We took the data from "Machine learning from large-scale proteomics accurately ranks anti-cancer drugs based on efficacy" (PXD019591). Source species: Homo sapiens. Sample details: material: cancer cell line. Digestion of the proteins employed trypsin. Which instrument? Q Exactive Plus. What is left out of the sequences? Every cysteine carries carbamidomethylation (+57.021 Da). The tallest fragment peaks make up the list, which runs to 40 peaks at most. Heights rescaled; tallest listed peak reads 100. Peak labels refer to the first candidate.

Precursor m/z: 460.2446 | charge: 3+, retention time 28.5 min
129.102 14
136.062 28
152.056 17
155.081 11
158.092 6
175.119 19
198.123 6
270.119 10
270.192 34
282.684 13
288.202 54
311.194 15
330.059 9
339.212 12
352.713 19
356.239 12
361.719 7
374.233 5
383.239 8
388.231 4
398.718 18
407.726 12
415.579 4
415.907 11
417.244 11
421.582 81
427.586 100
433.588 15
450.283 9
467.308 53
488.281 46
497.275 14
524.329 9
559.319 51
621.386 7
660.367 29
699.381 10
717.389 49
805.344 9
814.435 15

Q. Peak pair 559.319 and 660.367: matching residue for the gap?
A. Difference 101.048, in line with threonine (T) (residue mass 101.048).

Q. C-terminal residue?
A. Arginine (R).

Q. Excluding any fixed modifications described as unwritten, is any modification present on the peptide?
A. Reportable modification: yes; phosphorylation on S3.

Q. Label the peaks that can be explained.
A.
175.119	y1
288.202	y2
417.244	y3
488.281	y4
559.319	y5
660.367	y6
717.389	y7
814.435	y8
407.726	y8²⁺
270.192	b2
158.092	y1-NH3
699.381	y7-H2O
398.718	y8-H2O²⁺
339.212	b3-H3PO4
467.308	b4-H3PO4
282.684	b5-H3PO4²⁺
621.386	b6-H3PO4
311.194	b6-H3PO4²⁺
361.719	b7-H3PO4²⁺
497.275	b10-H3PO4²⁺
427.586	prec-H3PO4³⁺
155.081	internal-PG

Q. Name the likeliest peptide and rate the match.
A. RLS[Phospho]KPGTAAELR 0.99